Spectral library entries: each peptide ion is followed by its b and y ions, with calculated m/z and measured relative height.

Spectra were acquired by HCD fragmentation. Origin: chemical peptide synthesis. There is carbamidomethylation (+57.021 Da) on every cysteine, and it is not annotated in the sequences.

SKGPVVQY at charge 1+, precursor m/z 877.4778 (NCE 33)
216.134	22	b2
273.156	7	b3
310.140	38	y2
409.208	25	y3
469.277	55	b5
568.345	100	b6
605.329	37	y5
662.351	39	y6
696.404	43	b7
790.446	8	y7

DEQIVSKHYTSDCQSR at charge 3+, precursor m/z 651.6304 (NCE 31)
245.077	44	b2
373.135	71	b3
486.219	18	b4
577.238	46	y9++
684.802	41	y11++
734.336	100	y12++
752.299	38	y6
790.878	75	y13++
853.347	39	y7
854.907	20	y14++
1016.410	44	y8

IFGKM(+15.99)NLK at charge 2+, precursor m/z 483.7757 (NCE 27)
147.113	8	y1
260.197	2	y2
261.160	22	b2
318.181	2	b3
325.189	1	y5++
353.699	17	y6++
374.240	2	y3
410.723	1	b7++
427.234	100	y7++
446.276	1	b4
521.275	7	y4
649.370	4	y5
706.392	90	y6
820.439	4	b7
853.460	33	y7

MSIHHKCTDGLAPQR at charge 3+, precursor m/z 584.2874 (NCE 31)
175.119	6	y1
200.619	3	y3++
219.080	5	b2
236.137	1	y4++
303.178	1	y2
367.692	2	b6++
400.230	21	y3
447.707	5	b7++
469.223	5	b4
471.267	19	y4
498.231	3	b8++
509.243	1	y9++
555.745	9	b9++
573.290	6	y10++
584.255	100	b10++
606.282	4	b5
640.797	5	b11++
641.373	20	y6
641.820	16	y11++
676.316	4	b12++
710.349	12	y12++
734.377	2	b6
756.400	9	y7
766.891	3	y13++
788.872	1	b14++
810.407	9	y14++
857.448	5	y8
894.407	1	b7
1017.478	6	y9
1145.573	2	y10
1280.587	1	b11
1282.632	1	y11

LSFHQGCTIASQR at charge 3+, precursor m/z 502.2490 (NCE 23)
175.119	3	y1
195.608	1	y3++
201.123	11	b2
231.127	4	y4++
287.669	6	y5++
303.178	3	y2
335.669	1	b6++
338.193	2	y6++
390.210	23	y3
415.684	5	b7++
418.208	1	y7++
461.247	100	y4
485.251	2	b4
510.748	1	y9++
522.750	5	b9++
558.269	3	b10++
574.331	18	y5
579.278	4	y10++
613.309	1	b5
652.812	14	y11++
670.331	2	b6
675.378	9	y6
696.328	19	y12++
830.361	4	b7
835.409	1	y7
892.431	1	y8
931.409	12	b8
1020.489	1	y9
1044.493	1	b9
1115.530	1	b10

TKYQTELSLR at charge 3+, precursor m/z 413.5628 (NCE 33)
175.119	82	y1
188.121	3	y3++
230.150	15	b2
244.663	3	y4++
288.203	29	y2
311.663	3	b5++
375.235	97	y3
393.213	4	b3
488.319	100	y4
521.272	6	b4
617.362	20	y5
622.320	4	b5
718.409	12	y6
751.362	5	b6

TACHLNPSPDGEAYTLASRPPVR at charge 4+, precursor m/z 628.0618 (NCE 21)
173.092	2	b2
175.119	1	y1
349.158	3	b6++
397.684	8	b7++
441.200	43	b8++
472.925	1	y13+++
489.727	1	b9++
498.801	1	y9++
543.618	48	y15+++
547.240	1	b10++
575.751	1	b11++
580.333	4	y10++
583.266	1	b5
604.979	8	y17+++
615.851	4	y11++
640.272	1	b12++
642.994	1	y18+++
680.373	1	y12++
697.309	12	b6
708.883	6	y13++
766.397	5	y14++
779.718	2	y21+++
814.923	100	y15++
858.439	1	y16++
864.388	2	b16++
881.393	9	b8
906.966	1	y17++

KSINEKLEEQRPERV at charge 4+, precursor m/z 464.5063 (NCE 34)
118.086	11	y1
216.134	2	b2
250.645	1	y4++
274.187	5	y2
328.696	1	y5++
329.218	3	b3
348.181	1	y8+++
385.875	2	y9+++
392.725	42	y6++
403.230	1	y3
407.245	1	b7++
428.574	5	y10+++
443.261	4	b4
452.581	1	b11+++
457.246	21	y7++
471.588	2	y11+++
500.283	13	y4
509.602	23	y12+++
521.767	63	y8++
547.297	13	y13+++
572.304	6	b5
576.308	65	y14+++
578.309	100	y9++
579.980	9	b14+++
642.357	26	y10++
678.367	1	b11++
700.399	3	b6
706.878	15	y11++
763.900	42	y12++
784.442	1	y6

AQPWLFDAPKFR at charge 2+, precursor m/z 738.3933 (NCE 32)
175.119	20	y1
200.103	64	b2
297.156	5	b3
322.187	5	y2
483.235	5	b4
497.279	3	y8++
547.335	30	y4
590.319	6	y9++
596.319	6	b5
618.372	100	y5
638.846	22	y10++
733.399	40	y6
880.468	67	y7
993.552	58	y8
1179.631	11	y9
1276.684	18	y10

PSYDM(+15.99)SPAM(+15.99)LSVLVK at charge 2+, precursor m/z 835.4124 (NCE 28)
147.113	61	y1
185.092	32	b2
246.181	29	y2
348.155	19	b3
359.265	42	y3
458.334	11	y4
463.182	84	b4
545.366	13	y5
610.218	23	b5
697.250	26	b6
743.370	36	y13++
786.886	20	y14++
865.340	15	b8
973.575	100	y9
1060.607	50	y10
1207.642	35	y11
1311.560	16	b12
1322.669	25	y12

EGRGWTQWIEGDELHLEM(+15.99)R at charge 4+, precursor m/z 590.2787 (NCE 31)
175.119	5	y1
322.154	12	y2
343.172	2	b3
344.164	6	b6++
351.174	11	y5++
400.194	2	b4
407.716	7	y6++
451.197	14	y3
472.237	8	y7++
501.233	14	b8++
515.245	1	y12+++
529.750	6	y8++
558.261	57	y9++
564.281	22	y4
586.273	15	b5
622.782	100	y10++
679.324	57	y11++
687.321	18	b6
701.340	30	y5
772.364	31	y12++
814.424	9	y6
815.379	77	b7
943.467	2	y7
1001.459	25	b8
1115.515	9	y9
1244.558	8	y10